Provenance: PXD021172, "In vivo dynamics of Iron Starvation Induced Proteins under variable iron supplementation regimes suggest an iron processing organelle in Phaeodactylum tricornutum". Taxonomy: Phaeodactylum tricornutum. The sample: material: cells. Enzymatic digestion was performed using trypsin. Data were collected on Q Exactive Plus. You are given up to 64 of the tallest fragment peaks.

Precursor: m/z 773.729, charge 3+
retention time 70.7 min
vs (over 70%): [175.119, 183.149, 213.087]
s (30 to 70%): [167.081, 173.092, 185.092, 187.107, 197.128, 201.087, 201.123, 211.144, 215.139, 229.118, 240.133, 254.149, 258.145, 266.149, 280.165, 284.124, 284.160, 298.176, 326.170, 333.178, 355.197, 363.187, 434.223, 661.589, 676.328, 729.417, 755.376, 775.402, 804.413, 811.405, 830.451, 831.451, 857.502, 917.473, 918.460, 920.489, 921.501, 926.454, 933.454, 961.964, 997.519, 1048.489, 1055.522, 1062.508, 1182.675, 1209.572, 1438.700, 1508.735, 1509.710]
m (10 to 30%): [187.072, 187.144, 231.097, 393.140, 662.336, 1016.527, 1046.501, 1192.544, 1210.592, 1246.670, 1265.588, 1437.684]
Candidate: LPSVATELADLFEEKNQASEK [99%]
Modifications: none; Bonds covered: 15 of 20; From protein: Uncharacterized protein (PTTT1_LOCUS17163, A0A8J9X3Q5); Protein positions: 178-198; Species: Phaeodactylum tricornutum; Observed mass: 2318.165 Da; Residues the ladder does not order: L1-P2, T6-E7, N16-Q17, S19-K21
Peak annotations:
mz,ion
173.092,y3-H2O^2
183.149,a2
211.144,b2
258.145,y2-H2O
266.149,int. PSV-H2O
280.165,b3-H2O
284.160,int. PSV
298.176,b3
355.197,int. PSVA
363.187,y3
434.223,y4
676.328,y6
804.413,y7
811.405,y14^2
926.454,y16^2
933.454,y8
961.964,y17^2
997.519,b10
1046.501,y19-NH3^2
1062.508,y9
1192.544,y10-NH3
1209.572,y10
1437.684,y12
1508.735,y13